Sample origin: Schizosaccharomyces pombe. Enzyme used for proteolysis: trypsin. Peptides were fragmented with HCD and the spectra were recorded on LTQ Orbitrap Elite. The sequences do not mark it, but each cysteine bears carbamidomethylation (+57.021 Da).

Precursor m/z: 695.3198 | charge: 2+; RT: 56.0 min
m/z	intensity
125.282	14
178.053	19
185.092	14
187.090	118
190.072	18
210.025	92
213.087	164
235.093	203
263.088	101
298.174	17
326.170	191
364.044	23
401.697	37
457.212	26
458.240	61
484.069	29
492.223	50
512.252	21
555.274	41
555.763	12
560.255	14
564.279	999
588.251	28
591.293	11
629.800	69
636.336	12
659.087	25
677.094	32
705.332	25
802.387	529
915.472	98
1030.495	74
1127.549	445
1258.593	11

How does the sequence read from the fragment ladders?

Converting the precursor at m/z 695.3198 (2+) to neutral mass gives 1388.625 Da.

Beginning at water plus a proton (19.018), read the y ions from the C-terminus:
y(n) 492.223: +473.205 = a stretch that the mass alone does not identify
y(n) 591.293: +99.070 = V
y(n) 705.332: +114.039 = N
y(n) 802.387: +97.055 = P
y(n) 915.472: +113.085 = L/I
y(n) 1030.495: +115.023 = D
y(n) 1127.549: +97.054 = P
y(n) 1258.593: +131.044 = M
From the end of the y ladder to the whole peptide (MH+): 131.04 = M

b-ion ladder, read starting at the N-terminus, from a single proton (1.007):
b2 263.088: +262.081 = a gap that may be D + F, or D + M(+15.99), or M + M (this step gives no order)
b(n) 588.251: +325.163 = a stretch that the mass alone does not identify

Putting the steps together: MMPDLPNV<gap 473.205>. This is not a full sequence. I and L are not distinguished.

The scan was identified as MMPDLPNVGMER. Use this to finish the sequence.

GMER weighs 473.206, for the gap of 473.205.
The whole peptide comes to 1388.625 Da, against 1388.625 measured.

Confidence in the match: secure, 99%
What each peak is:
- 185.092: internal PD-CO
- 213.087: internal PD
- 235.093: a(2)
- 263.088: b(2)
- 326.170: internal PDL
- 401.697: y(7)++
- 457.212: internal MPDL
- 458.240: y(8)++
- 492.223: y(4)
- 555.274: y(10)-H2O++
- 555.763: y(10)-NH3++
- 560.255: a(5)
- 564.279: y(10)++
- 588.251: b(5)
- 591.293: y(5)
- 629.800: y(11)++
- 636.336: internal PDLPNV
- 705.332: y(6)
- 802.387: y(7)
- 915.472: y(8)
- 1030.495: y(9)
- 1127.549: y(10)
- 1258.593: y(11)